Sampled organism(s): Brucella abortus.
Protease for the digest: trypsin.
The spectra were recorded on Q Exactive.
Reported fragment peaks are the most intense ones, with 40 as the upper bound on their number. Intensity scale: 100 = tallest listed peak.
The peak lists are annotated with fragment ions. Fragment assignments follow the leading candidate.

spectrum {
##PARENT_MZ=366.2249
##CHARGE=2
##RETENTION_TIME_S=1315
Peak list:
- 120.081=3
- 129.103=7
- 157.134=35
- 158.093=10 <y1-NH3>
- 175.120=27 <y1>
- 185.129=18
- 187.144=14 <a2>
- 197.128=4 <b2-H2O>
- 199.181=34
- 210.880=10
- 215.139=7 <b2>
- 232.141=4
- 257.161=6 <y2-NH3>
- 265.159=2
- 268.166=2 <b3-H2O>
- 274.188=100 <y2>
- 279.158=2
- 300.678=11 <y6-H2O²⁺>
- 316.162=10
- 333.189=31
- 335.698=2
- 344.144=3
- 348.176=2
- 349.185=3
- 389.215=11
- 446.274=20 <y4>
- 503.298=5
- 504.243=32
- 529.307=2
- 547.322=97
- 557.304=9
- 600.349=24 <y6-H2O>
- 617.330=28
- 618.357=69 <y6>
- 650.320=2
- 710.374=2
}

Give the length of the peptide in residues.
Residues: 7.

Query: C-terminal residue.
Residue: arginine (R).

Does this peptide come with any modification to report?
The answer is no.

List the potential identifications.
LTATAVR (0.99)

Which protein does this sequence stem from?
Aspartate-semialdehyde dehydrogenase (asd, Q579A8), residues 229 to 235.

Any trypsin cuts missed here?
No missed sites.